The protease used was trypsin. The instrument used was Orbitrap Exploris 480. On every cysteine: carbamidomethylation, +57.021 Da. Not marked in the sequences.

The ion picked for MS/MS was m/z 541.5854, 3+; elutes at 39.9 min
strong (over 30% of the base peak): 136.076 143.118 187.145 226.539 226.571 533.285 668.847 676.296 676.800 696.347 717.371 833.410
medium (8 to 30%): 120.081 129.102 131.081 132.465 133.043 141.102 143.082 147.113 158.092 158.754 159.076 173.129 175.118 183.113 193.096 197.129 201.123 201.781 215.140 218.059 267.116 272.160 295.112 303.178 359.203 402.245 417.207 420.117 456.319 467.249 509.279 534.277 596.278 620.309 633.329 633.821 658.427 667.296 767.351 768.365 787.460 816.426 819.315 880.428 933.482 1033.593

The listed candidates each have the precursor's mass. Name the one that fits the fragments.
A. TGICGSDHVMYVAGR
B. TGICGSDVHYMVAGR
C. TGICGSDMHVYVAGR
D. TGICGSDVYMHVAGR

Selected: B, TGICGSDVHYMVAGR. Number of matched b and y ions: 8 for A, 11 for B, 7 for C and 9 for D.

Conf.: 99%
Peak identities:
* 175.118 = y1
* 303.178 = y3
* 402.245 = y4
* 533.285 = y5
* 696.347 = y6
* 833.410 = y7
* 417.207 = y7(2+)
* 596.278 = y11(2+)
* 676.296 = y12(2+)
* 159.076 = b2
* 272.160 = b3
* 158.092 = y1-NH3
* 667.296 = y12-H2O(2+)
* 131.081 = a2
* 420.117 = CGSD internal
* 133.043 = C(cam) immonium
* 136.076 = Y immonium
* 676.800 = y12(2+) isotope